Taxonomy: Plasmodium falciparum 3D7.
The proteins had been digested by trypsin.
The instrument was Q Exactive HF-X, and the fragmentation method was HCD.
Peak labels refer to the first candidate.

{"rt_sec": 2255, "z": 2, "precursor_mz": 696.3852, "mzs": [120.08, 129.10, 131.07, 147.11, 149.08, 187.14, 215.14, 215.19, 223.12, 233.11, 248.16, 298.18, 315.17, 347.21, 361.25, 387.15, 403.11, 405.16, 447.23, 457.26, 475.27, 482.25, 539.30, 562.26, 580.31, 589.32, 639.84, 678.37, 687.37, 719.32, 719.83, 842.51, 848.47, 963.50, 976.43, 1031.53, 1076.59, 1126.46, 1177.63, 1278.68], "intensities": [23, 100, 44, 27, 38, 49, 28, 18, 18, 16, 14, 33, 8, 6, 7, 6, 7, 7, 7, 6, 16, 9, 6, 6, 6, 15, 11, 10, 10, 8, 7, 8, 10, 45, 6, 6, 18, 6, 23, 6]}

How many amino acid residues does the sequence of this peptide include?
Length: 12 residues.

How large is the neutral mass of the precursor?
Multiplying (m/z − 1.00728) by 2 gives a neutral mass of 1390.756 Da.

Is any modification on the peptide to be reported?
No reportable modification.

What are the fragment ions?
m/z 147.11: y1
m/z 248.16: y2
m/z 361.25: y3
m/z 848.47: y7
m/z 963.50: y8
m/z 482.25: y8^2+
m/z 1076.59: y9
m/z 1177.63: y10
m/z 589.32: y10^2+
m/z 1278.68: y11
m/z 639.84: y11^2+
m/z 215.14: b2
m/z 1031.53: b9
m/z 129.10: y1-H2O
m/z 580.31: y10-H2O^2+
m/z 298.18: b3-H2O
m/z 187.14: a2
m/z 687.37: prec-H2O^2+

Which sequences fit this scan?
  LTTIDETKELTK: very strong, 99%

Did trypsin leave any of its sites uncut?
1 found, after K8.